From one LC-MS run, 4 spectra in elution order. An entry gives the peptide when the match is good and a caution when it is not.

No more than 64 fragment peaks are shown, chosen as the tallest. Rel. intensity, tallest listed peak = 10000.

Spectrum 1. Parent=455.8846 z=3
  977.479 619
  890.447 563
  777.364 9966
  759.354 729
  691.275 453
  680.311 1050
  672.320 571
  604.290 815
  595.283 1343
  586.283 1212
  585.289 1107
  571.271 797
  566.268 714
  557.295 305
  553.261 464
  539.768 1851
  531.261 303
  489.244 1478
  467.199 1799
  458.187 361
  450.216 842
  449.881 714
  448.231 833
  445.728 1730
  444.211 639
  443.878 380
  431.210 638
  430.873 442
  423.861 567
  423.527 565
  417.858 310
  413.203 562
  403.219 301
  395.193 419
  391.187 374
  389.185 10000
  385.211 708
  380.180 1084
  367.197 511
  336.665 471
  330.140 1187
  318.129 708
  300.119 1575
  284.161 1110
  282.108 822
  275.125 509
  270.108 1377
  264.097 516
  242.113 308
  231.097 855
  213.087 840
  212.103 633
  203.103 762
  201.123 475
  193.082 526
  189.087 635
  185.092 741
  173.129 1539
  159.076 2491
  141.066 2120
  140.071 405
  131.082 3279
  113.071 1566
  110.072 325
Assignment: GTETSLPNVHHSS
Reliability: 0.99
Modifications: none
Calculated mass: 1364.6321 Da
Error: -0.1 ppm
Share of listed intensity explained: 80%
Neutral mass: 1364.632 Da
Matched peaks:
  977.479 619 (y_9)
  890.447 563 (y_8)
  777.364 9966 (y_7)
  759.354 729 (y_7-H2O)
  691.275 453 (unknown)
  680.311 1050 (y_6)
  672.320 571 (PNVHHS internal)
  604.290 815 (y_11^2+)
  595.283 1343 (y_11-H2O^2+)
  586.283 1212 (unknown)
  585.289 1107 (PNVHH internal)
  571.271 797 (b_6-H2O)
  566.268 714 (y_5)
  557.295 305 (unknown)
  553.261 464 (unknown)
  539.768 1851 (y_10^2+)
  531.261 303 (unknown)
  489.244 1478 (y_9^2+)
  467.199 1799 (y_4)
  458.187 361 (b_5-H2O)
  450.216 842 (precursor-H2O^3+ M+1)
  449.881 714 (precursor-H2O^3+)
  448.231 833 (PNVH internal)
  445.728 1730 (y_8^2+)
  444.211 639 (unknown)
  443.878 380 (unknown)
  431.210 638 (unknown)
  430.873 442 (unknown)
  423.861 567 (unknown)
  423.527 565 (unknown)
  417.858 310 (unknown)
  413.203 562 (unknown)
  403.219 301 (unknown)
  395.193 419 (unknown)
  391.187 374 (unknown)
  389.185 10000 (y_7^2+)
  385.211 708 (unknown)
  380.180 1084 (y_7-H2O^2+)
  367.197 511 (unknown)
  336.665 471 (unknown)
  330.140 1187 (y_3)
  318.129 708 (ETS internal)
  300.119 1575 (ETS-H2O internal)
  284.161 1110 (unknown)
  282.108 822 (unknown)
  275.125 509 (HH internal)
  270.108 1377 (b_3-H2O)
  264.097 516 (unknown)
  242.113 308 (unknown)
  231.097 855 (TE internal)
  213.087 840 (TE-H2O internal)
  212.103 633 (PN internal)
  203.103 762 (TE-CO internal)
  201.123 475 (SL internal)
  193.082 526 (y_2)
  189.087 635 (TS internal)
  185.092 741 (unknown)
  173.129 1539 (SL-CO internal)
  159.076 2491 (b_2)
  141.066 2120 (b_2-H2O)
  140.071 405 (unknown)
  131.082 3279 (a_2)
  113.071 1566 (unknown)
  110.072 325 (imm(H))

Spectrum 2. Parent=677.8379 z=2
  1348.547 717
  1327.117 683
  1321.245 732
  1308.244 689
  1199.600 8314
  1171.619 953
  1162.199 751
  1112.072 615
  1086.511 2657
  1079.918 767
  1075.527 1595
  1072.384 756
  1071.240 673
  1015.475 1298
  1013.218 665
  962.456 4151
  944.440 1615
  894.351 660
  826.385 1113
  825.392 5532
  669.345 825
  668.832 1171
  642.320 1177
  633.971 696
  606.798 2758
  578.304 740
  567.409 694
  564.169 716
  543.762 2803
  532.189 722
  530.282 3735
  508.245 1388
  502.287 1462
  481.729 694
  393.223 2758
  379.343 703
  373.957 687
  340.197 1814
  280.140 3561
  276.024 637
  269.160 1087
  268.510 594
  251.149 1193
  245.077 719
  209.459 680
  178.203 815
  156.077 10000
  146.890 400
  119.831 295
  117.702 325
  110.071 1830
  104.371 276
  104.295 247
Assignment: AAHLHPC[Carbamidomethyl]EVALH
Reliability: 0.99
Modifications: carbamidomethylation on C7
Calculated mass: 1353.6612 Da
Error: +0.0 ppm
Share of listed intensity explained: 75%
Neutral mass: 1353.661 Da
Matched peaks:
  1348.547 717 (unknown)
  1327.117 683 (unknown)
  1321.245 732 (unknown)
  1308.244 689 (unknown)
  1199.600 8314 (b_11)
  1171.619 953 (unknown)
  1162.199 751 (unknown)
  1112.072 615 (unknown)
  1086.511 2657 (b_10)
  1079.918 767 (unknown)
  1075.527 1595 (y_9)
  1072.384 756 (unknown)
  1071.240 673 (unknown)
  1015.475 1298 (b_9)
  1013.218 665 (unknown)
  962.456 4151 (y_8)
  944.440 1615 (y_8-H2O)
  894.351 660 (unknown)
  826.385 1113 (unknown)
  825.392 5532 (y_7)
  669.345 825 (unknown)
  668.832 1171 (precursor-H2O^2+)
  642.320 1177 (y_11^2+)
  633.971 696 (unknown)
  606.798 2758 (y_10^2+)
  578.304 740 (unknown)
  567.409 694 (unknown)
  564.169 716 (unknown)
  543.762 2803 (b_10^2+)
  532.189 722 (unknown)
  530.282 3735 (b_5)
  508.245 1388 (b_9^2+)
  502.287 1462 (a_5)
  481.729 694 (y_8^2+)
  393.223 2758 (b_4)
  379.343 703 (unknown)
  373.957 687 (unknown)
  340.197 1814 (y_3)
  280.140 3561 (b_3)
  276.024 637 (unknown)
  269.160 1087 (y_2)
  268.510 594 (unknown)
  251.149 1193 (y_2-H2O)
  245.077 719 (unknown)
  209.459 680 (unknown)
  178.203 815 (unknown)
  156.077 10000 (y_1)
  146.890 400 (unknown)
  119.831 295 (unknown)
  117.702 325 (unknown)
  110.071 1830 (imm(H))
  104.371 276 (unknown)
  104.295 247 (unknown)

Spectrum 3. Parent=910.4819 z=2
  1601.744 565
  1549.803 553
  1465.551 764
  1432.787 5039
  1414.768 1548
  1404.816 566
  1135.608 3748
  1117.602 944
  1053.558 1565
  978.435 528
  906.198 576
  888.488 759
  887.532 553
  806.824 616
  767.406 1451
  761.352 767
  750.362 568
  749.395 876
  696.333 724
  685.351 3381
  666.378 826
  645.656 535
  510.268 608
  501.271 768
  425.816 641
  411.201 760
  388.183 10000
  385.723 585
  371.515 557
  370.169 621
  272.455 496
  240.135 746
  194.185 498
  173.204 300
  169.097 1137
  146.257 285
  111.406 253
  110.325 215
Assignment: EKPQANVPSALPSLPAGSG
Reliability: 0.60
Lower-ranked matches: something else (0.40)
Neutral mass: 1818.949 Da
Matched peaks:
  1601.744 565 (unknown)
  1549.803 553 (unknown)
  1465.551 764 (unknown)
  1432.787 5039 (b_14)
  1414.768 1548 (b_14-H2O)
  1404.816 566 (unknown)
  1135.608 3748 (b_11)
  1117.602 944 (b_11-H2O)
  1053.558 1565 (y_12)
  978.435 528 (unknown)
  906.198 576 (unknown)
  888.488 759 (unknown)
  887.532 553 (unknown)
  806.824 616 (unknown)
  767.406 1451 (b_7)
  761.352 767 (unknown)
  750.362 568 (unknown)
  749.395 876 (b_7-H2O)
  696.333 724 (unknown)
  685.351 3381 (y_8)
  666.378 826 (unknown)
  645.656 535 (unknown)
  510.268 608 (PQANV internal)
  501.271 768 (y_6)
  425.816 641 (unknown)
  411.201 760 (PQAN internal)
  388.183 10000 (y_5)
  385.723 585 (unknown)
  371.515 557 (unknown)
  370.169 621 (y_5-H2O)
  272.455 496 (unknown)
  240.135 746 (b_2-H2O)
  194.185 498 (unknown)
  173.204 300 (unknown)
  169.097 1137 (PA internal)
  146.257 285 (unknown)
  111.406 253 (unknown)
  110.325 215 (unknown)

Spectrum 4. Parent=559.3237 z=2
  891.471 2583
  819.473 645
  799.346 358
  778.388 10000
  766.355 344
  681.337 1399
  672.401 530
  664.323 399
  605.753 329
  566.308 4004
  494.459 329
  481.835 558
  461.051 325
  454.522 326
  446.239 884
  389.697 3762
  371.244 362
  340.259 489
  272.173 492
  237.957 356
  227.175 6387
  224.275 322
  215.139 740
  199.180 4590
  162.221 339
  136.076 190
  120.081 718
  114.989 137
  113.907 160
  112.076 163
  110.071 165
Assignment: LLLPDFFPR
Reliability: 0.99
Modifications: none
Calculated mass: 1116.6332 Da
Error: -0.3 ppm
Share of listed intensity explained: 83%
Neutral mass: 1116.633 Da
Matched peaks:
  891.471 2583 (y_7)
  819.473 645 (unknown)
  799.346 358 (unknown)
  778.388 10000 (y_6)
  766.355 344 (unknown)
  681.337 1399 (y_5)
  672.401 530 (unknown)
  664.323 399 (unknown)
  605.753 329 (unknown)
  566.308 4004 (y_4)
  494.459 329 (unknown)
  481.835 558 (unknown)
  461.051 325 (unknown)
  454.522 326 (unknown)
  446.239 884 (y_7^2+)
  389.697 3762 (y_6^2+)
  371.244 362 (unknown)
  340.259 489 (b_3)
  272.173 492 (y_2)
  237.957 356 (unknown)
  227.175 6387 (b_2)
  224.275 322 (unknown)
  215.139 740 (unknown)
  199.180 4590 (a_2)
  162.221 339 (unknown)
  136.076 190 (unknown)
  120.081 718 (imm(F))
  114.989 137 (unknown)
  113.907 160 (unknown)
  112.076 163 (unknown)
  110.071 165 (unknown)

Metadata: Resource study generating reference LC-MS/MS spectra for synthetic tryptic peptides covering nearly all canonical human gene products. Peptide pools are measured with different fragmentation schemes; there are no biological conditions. The sample: run type: standard. Fragmentation by HCD. No biological sample was used; the peptides were synthesised.